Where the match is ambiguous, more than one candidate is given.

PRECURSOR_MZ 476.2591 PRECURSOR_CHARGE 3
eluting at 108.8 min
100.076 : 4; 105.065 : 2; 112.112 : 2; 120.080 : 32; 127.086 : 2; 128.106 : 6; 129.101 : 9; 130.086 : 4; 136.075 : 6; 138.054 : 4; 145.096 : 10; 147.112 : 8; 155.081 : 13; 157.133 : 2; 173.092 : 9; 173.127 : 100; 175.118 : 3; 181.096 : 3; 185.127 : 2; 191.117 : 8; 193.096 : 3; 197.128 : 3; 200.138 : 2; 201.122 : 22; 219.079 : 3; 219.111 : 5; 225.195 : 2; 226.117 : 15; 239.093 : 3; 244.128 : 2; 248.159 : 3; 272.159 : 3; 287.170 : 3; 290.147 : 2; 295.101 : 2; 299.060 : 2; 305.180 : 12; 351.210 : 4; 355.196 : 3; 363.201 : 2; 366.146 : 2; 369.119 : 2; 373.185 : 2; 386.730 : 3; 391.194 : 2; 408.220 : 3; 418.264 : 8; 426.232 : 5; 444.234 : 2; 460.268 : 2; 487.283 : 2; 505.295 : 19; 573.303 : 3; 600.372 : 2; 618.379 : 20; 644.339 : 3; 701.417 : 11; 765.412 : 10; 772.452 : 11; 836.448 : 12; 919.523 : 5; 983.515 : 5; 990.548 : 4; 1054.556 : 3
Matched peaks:
| m/z | ion |
|---|---|
| 173.127 | a2 |
| 120.080 | imm F |
| 201.122 | b2 |
| 618.379 | y6 |
| 505.295 | y5 |
| 226.117 | int. ATA-H2O |
| 155.081 | int. AT-H2O |
| 836.448 | y8 |
| 305.180 | y3 |
| 772.452 | y8-CH4SO |
| 701.417 | y7-CH4SO |
| 765.412 | y7 |
| 145.096 | int. AT-CO |
| 173.092 | int. AT |
| 129.101 | y1-H2O |
| 191.117 | int. AF-CO |
| 147.112 | y1 |
| 418.264 | y4 |
| 219.111 | int. AF |
| 919.523 | y9-CH4SO |
| 426.232 | b5-H2O |
| 983.515 | y9 |
| 130.086 | y1-NH3 |
| 248.159 | y2 |
| 573.303 | b6-H2O |
| 287.170 | y3-H2O |
| 219.079 | int. AM[Oxidation] |
| 644.339 | b7-H2O |
| 272.159 | b3 |
| 355.196 | b4-H2O |
| 1054.556 | y10 |
| 244.128 | int. ATA |
| 391.194 | int. ATAF |
| 600.372 | y6-H2O |
| 366.146 | int. FAM[Oxidation] |
| 487.283 | y5-H2O |
| 157.133 | int. IA-CO |
| 290.147 | int. AFA |
| 185.127 | int. IA |
Potential peptides:
  SIATAFAM[Oxidation]LSLGTK [firm, 99%]
Elemental formula: C63H107N15O20S; Monoisotopic mass: 1425.7538 Da; Precursor error: +1.2 ppm; Intensity explained: 85%; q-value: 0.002; Termini: one end was not made by the enzyme; Order not fixed by the main ion series: S1-I2

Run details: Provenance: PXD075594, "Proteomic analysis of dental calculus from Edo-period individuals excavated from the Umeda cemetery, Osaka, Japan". The sample was taken from Homo sapiens. Palaeoproteomic analysis of dental calculus from premodern commoners buried in an urban cemetery, used to identify dietary proteins and assess the accessibility of food items. Calculus from each individual was extracted separately, and EDTA and pellet fractions were analysed by LC-MS/MS alongside bone collagen stable isotope analysis. The sample: material: dental calculus (archaeological). Digestion protease: trypsin. How were the spectra acquired? On Q Exactive Plus, using HCD.